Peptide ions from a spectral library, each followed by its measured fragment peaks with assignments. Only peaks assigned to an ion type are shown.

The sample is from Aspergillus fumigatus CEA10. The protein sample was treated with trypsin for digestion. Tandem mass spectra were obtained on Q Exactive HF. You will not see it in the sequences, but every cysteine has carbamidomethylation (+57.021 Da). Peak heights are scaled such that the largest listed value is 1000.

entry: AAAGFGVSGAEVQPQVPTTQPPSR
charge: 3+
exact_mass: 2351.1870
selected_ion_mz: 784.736
mass_to_charge: [120.081,143.082,171.113,175.119,181.097,185.092,198.123,199.107,200.139,216.097,226.119,228.134,245.128,258.108,271.140,282.144,300.156,325.188,333.154,345.140,347.171,354.177,357.175,390.213,418.206,428.213,439.231,456.257,475.231,546.306,556.288,574.297,584.310,643.316,661.332,685.360,786.410,865.447,866.440,883.463,918.430,982.530,1017.491,1145.551,1207.641]
intensity: [51,59,48,42,35,24,70,35,27,26,629,54,31,28,40,33,25,201,24,37,30,29,27,44,32,33,106,288,35,50,32,50,35,24,27,64,78,27,41,1000,79,122,24,33,194]
annotation: ["imm F","b2","int. PT-CO","y1","int. PT-H2O","int. PS","int. QP-CO","int. PT","int. VQ-CO","int. SGA","int. QP","int. VQ","y2-NH3","int. GAE","b4","int. PPS","int. AEV","int. VQP","int. AGFG","int. SGAE","int. AAGF","int. QPQ","int. EVQ","a5","b5","int. AEVQ","y4-NH3","y4","b6","a7","b7-H2O","b7","y5","b8-H2O","b8","y6","y7","y8-H2O","y8-NH3","y8","b11","y9","b12","b13","y11"]
Confidence: 99%